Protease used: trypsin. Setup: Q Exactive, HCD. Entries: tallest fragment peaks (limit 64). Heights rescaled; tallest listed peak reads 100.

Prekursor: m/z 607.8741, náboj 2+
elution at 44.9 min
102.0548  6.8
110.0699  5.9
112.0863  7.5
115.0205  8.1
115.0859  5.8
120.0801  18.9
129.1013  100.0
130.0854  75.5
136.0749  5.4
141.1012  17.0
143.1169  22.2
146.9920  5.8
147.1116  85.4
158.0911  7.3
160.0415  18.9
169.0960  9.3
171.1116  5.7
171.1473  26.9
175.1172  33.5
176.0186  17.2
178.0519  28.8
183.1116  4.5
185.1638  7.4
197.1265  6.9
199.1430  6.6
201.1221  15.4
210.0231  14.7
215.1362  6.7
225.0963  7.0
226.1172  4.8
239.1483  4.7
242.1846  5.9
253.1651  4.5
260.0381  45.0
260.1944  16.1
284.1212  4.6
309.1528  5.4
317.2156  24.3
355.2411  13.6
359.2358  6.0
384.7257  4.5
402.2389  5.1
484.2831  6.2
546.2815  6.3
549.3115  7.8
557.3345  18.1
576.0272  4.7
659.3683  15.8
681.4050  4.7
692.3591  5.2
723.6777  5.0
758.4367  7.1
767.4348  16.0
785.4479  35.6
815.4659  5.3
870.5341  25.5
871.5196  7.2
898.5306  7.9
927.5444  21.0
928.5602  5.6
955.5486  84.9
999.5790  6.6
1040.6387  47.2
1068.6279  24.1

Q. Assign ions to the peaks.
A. y1-H2O at 129.1013 | y1 at 147.1116 | b9 at 955.5486 | y1-NH3 at 130.0854 | a10 at 1040.6387 | b7 at 785.4479 | a2 at 171.1473 | a8 at 870.5341 | y3 at 317.2156 | b10 at 1068.6279 | y2 at 260.1944 | b7-H2O at 767.4348 | b3 at 355.2411 | b8 at 898.5306 | imm(R-NH3) at 112.0863 | imm(E) at 102.0548 | y9-NH3 at 999.5790 | b2 at 199.1430 | b4 at 484.2831 | y2-H2O at 242.1846

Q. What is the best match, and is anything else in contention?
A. VVRELTSLGLK
Certainty: 99%

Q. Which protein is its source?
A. Large ribosomal subunit protein bL12 (rplL, P41102), residues 78 to 88.

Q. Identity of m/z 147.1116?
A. You are looking at y1 at m/z 147.1116, which corresponds to the last residue (K), charge 1+.

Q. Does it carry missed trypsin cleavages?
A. 1 in total, after R3.